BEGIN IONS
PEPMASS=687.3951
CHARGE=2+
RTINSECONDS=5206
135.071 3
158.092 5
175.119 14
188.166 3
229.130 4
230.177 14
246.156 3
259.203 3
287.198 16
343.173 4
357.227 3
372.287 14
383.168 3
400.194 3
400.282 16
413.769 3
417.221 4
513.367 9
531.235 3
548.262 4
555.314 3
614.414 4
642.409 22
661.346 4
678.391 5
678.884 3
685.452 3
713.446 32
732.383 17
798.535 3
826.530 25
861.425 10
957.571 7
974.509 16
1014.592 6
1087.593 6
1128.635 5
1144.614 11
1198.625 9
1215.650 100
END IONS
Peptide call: [TMT6plex]-GILEALMGNAR, 99%
PTMs: a TMT 6/10/11-plex tag on the N-terminus; Formula: C56[13C]4H105N16[15N]O17S; Matched intensity: 51%; Bond coverage: 10 of 10; Protein: Regulatory protein AsnC (asnC, P0ACI8); Position in protein: 12-22; Neutral mass: 1372.776 Da
Peaks accounted for: 158.092 is y(1)-NH3, 175.119 is y(1), 229.130 is y(2)-NH3, 246.156 is y(2), 343.173 is y(3)-NH3, 400.194 is y(4)-NH3, 417.221 is y(4), 513.367 is b(3), 531.235 is y(5)-NH3, 548.262 is y(5), 642.409 is b(4), 661.346 is y(6), 678.391 is p-H2O++, 678.884 is p-NH3++, 713.446 is b(5), 732.383 is y(7), 798.535 is a(6), 826.530 is b(6), 861.425 is y(8), 957.571 is b(7), 974.509 is y(9), 1014.592 is b(8), 1087.593 is y(10), 1128.635 is b(9)

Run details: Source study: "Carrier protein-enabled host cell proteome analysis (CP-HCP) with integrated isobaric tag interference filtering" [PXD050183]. The sample derives from Escherichia coli. The sample: strain: DH5-alpha; material: cell lysate digest; medium: LB broth. The proteins had been digested by trypsin. Run on Orbitrap Fusion, fragmented with HCD.